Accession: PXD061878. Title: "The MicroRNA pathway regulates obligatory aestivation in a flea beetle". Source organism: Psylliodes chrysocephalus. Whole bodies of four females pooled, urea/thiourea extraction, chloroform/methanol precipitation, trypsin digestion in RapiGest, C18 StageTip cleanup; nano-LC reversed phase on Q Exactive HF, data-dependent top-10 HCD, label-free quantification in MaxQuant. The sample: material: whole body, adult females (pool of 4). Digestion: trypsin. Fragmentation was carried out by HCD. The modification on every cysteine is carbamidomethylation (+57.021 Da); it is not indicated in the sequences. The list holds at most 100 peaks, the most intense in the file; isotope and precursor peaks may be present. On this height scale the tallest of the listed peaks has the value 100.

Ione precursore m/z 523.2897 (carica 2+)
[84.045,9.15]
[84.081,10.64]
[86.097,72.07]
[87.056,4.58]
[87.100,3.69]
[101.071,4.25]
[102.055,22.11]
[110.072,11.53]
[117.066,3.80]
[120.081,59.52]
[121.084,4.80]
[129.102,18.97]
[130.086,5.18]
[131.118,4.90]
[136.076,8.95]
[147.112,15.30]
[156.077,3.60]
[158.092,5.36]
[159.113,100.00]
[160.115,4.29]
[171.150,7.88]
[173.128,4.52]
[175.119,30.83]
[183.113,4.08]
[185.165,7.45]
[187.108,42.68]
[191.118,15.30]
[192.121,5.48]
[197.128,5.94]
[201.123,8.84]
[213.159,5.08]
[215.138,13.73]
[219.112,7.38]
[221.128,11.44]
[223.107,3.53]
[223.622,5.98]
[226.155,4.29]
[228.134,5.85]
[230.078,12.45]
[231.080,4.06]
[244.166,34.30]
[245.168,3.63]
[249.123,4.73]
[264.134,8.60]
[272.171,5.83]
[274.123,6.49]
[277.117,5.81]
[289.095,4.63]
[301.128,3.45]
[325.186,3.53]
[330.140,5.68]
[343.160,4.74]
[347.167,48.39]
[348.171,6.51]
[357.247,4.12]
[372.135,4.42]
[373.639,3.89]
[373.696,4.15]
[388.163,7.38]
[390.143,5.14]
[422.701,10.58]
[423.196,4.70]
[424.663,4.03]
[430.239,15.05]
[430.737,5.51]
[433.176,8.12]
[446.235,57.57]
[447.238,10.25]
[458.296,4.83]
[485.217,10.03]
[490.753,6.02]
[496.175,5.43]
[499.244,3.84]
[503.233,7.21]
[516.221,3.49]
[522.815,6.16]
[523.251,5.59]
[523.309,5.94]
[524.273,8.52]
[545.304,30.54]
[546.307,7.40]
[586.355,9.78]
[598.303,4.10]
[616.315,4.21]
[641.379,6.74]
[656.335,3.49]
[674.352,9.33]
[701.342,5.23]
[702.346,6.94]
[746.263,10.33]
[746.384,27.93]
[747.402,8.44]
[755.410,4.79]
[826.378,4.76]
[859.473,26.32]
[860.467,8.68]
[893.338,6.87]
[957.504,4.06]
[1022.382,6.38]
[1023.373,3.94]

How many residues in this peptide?
Residues: 9.

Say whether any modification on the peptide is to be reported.
Nope.

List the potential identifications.
1. SVICQTLPK | confident

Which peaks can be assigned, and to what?
m/z 84.045: immonium Q-NH3
m/z 84.081: immonium K-NH3
m/z 86.097: immonium L/I
m/z 87.100: immonium L/I isotope
m/z 101.071: immonium Q
m/z 129.102: y1-H2O
m/z 130.086: y1-NH3
m/z 147.112: y1
m/z 159.113: a2
m/z 160.115: a2 isotope
m/z 187.108: b2
m/z 226.155: y2-H2O
m/z 244.166: y2
m/z 245.168: y2 isotope
m/z 357.247: y3
m/z 372.135: CQT-H2O internal
m/z 373.696: y6 2+
m/z 390.143: CQT internal
m/z 430.239: y7 2+
m/z 430.737: y7 2+ isotope
m/z 458.296: y4
m/z 586.355: y5
m/z 746.384: y6
m/z 859.473: y7

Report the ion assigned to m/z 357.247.
m/z 357.247 represents y3, namely the last 3 residues (LPK), charge 1+.

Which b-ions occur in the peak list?
b2.

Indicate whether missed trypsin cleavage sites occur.
The peptide contains none.

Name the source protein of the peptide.
Uncharacterized protein (PSYICH_LOCUS2679, A0A9P0CFR0), residues 187 to 195.